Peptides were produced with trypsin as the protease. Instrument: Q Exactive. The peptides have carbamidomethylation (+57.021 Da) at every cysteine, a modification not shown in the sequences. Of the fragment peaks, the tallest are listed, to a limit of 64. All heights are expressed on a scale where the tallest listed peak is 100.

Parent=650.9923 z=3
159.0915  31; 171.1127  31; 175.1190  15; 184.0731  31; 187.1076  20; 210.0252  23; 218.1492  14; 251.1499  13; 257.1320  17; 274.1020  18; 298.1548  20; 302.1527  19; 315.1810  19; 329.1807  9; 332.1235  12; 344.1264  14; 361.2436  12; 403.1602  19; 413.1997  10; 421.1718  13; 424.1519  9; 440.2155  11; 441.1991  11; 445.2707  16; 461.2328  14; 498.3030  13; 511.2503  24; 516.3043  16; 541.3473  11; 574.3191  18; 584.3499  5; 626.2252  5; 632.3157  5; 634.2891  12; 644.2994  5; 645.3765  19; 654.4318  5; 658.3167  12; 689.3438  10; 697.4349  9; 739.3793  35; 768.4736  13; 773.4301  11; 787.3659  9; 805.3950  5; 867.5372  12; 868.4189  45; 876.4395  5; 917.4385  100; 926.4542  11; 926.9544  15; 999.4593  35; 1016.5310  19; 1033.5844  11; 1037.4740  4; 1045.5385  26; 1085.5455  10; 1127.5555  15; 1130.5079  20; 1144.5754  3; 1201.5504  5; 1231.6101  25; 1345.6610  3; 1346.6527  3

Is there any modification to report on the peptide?
None.

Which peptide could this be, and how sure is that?
VSADFSIWKPMDINEAK
ID confidence: 0.99

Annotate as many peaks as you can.
917.4385 [y8], 159.0915 [imm(W)], 1045.5385 [y9], 1231.6101 [y10], 187.1076 [b2], 1016.5310 [b9-H2O], 274.1020 [int SAD], 574.3191 [y5], 926.9544 [y16(2+) isotope], 344.1264 [int PMD], 218.1492 [y2], 461.2328 [y4], 421.1718 [int SADF], 926.4542 [y16(2+)], 689.3438 [y6], 329.1807 [y3-H2O]
Apparently also in the isolation window: VAMMEYMAQVK, charge 2, m/z 650.81; its peaks: 171.1127 [b2], 302.1527 [b3], 739.3793 [y6], 868.4189 [y7], 999.4593 [y8], 1130.5079 [y9]